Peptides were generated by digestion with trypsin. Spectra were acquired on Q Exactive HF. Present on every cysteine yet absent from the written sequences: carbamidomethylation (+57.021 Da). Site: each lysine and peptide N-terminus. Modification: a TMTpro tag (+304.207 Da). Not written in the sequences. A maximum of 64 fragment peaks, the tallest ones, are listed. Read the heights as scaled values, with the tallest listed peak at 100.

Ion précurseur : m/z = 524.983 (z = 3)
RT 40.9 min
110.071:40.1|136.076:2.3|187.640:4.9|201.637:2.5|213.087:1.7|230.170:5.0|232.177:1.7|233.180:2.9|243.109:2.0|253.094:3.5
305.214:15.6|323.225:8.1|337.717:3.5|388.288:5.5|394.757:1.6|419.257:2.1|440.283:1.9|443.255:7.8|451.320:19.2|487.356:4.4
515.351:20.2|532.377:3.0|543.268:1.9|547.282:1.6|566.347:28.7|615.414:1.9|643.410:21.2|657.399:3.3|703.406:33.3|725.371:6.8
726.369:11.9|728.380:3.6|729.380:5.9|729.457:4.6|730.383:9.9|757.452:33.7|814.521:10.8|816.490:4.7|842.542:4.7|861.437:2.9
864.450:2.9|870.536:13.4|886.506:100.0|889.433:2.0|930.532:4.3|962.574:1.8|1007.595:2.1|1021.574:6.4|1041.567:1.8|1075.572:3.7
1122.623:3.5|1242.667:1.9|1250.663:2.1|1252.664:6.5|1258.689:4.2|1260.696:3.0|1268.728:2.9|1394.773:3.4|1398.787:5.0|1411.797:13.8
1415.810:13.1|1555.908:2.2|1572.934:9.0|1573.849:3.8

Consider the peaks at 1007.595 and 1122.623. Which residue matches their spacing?
Gap of 115.028 observed, consistent with residue mass 115.027 for aspartate (D).

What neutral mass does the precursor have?
1571.927 Da, which is the difference m/z − 1.00728 multiplied by 3.

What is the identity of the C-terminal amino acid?
K = lysine.

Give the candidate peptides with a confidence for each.
PLQNLHDK [very strong]

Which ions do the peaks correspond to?
451.320  y1
566.347  y2
703.406  y3
816.490  y4
930.532  y5
515.351  b2
643.410  b3
757.452  b4
870.536  b5
1007.595  b6
1122.623  b7
1041.567  y6-NH3
487.356  a2
615.414  a3
729.457  a4
842.542  a5
1572.934  parent
243.109  internal-QN
253.094  internal-HD
110.071  imm(H)
305.214  tag ion

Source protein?
Endophilin-A1 (Sh3gl2, O35179), residues 142 to 149.

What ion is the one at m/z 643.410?
The ion observed at m/z 643.410 is b3. It represents the first 3 residues (PLQ), charge 1+.

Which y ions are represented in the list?
y1, y2, y3, y4 and y5.

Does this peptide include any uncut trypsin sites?
The peptide contains none.